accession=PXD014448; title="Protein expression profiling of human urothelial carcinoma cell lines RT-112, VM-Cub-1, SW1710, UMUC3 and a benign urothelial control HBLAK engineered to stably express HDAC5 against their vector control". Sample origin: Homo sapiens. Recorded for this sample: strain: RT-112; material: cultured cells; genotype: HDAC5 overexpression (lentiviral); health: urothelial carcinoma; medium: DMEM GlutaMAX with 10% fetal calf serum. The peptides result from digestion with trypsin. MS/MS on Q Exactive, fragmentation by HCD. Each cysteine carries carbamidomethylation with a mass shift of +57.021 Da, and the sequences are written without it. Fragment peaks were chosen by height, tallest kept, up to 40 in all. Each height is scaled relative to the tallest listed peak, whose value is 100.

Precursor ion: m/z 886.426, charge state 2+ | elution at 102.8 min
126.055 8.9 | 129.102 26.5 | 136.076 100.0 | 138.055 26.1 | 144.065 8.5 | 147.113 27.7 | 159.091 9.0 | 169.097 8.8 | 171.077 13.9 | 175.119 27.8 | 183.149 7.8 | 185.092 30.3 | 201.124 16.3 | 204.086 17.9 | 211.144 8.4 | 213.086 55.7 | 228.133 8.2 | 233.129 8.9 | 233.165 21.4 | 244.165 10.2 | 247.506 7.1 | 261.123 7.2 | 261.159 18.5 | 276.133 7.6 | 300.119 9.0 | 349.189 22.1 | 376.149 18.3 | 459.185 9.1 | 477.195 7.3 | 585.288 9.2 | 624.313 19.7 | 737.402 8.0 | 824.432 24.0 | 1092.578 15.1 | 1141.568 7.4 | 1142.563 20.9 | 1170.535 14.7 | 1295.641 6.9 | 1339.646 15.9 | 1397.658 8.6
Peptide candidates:
1) DPYTEQTISLFQAMK: 0.90
Mods: none
Theoretical neutral mass: 1770.8498 Da
Bonds covered: 8 of 14
From protein: Plectin (PLEC, Q15149)
Species: Homo sapiens
Order not shown by the fragments: D1-P2, E5-I8, F11-Q12, A13-M14
Ion assignments: 147.113 (y1 +K), 349.189 (y3 +AM), 624.313 (y5 +FQ), 737.402 (y6 +L), 824.432 (y7 +S), 213.086 (b2 +DP), 376.149 (b3 +Y), 477.195 (b4 +T), 129.102 (y1-H2O), 261.123 (y2-NH3), 459.185 (b4-H2O), 185.092 (a2), 201.124 (internal-IS), 233.165 (internal-LF-CO), 261.159 (internal-LF), 276.133 (internal-FQ), 136.076 (imm(Y))